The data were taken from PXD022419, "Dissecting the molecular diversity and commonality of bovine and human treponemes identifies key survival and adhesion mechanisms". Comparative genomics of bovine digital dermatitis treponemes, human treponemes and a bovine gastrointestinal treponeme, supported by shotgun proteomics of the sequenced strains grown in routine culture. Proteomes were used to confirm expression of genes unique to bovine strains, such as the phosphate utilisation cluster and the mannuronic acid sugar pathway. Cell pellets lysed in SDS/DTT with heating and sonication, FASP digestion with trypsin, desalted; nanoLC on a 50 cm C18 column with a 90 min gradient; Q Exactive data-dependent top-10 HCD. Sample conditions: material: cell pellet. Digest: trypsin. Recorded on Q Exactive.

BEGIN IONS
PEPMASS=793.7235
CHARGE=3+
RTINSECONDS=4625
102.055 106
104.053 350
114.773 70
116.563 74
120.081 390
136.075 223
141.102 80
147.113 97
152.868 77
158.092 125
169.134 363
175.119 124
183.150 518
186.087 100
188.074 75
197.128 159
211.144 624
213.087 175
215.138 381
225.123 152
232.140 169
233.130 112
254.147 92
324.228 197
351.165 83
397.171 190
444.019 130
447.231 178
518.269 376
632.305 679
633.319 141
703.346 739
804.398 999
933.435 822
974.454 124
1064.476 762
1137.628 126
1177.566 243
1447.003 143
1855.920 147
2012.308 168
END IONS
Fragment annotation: 175.119 (y1 +R) | 232.140 (y2 +G) | 447.231 (y4 +SQ) | 518.269 (y5 +A) | 632.305 (y6 +N) | 703.346 (y7 +A) | 804.398 (y8 +T) | 933.435 (y9 +E) | 1064.476 (y10 +M) | 1177.566 (y11 +L) | 158.092 (y1-17) | 225.123 (b2-18) | 397.171 (b4-18) | 974.454 (b9-18) | 102.055 (a1) | 215.138 (a2) | 169.134 (int. VP-28) | 183.150 (int. PL-28) | 186.087 (int. AN) | 197.128 (int. VP) | 211.144 (int. PL) | 324.228 (int. PLL) | 104.053 (immonium M) | 120.081 (immonium F)
Proposed peptide: ELGDFTETVPLLMETANASQGR
Reliability: 90%
Modifications: none | Calculated monoisotopic mass: 2378.1424 Da | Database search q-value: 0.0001 | Measured neutral mass: 2378.149 Da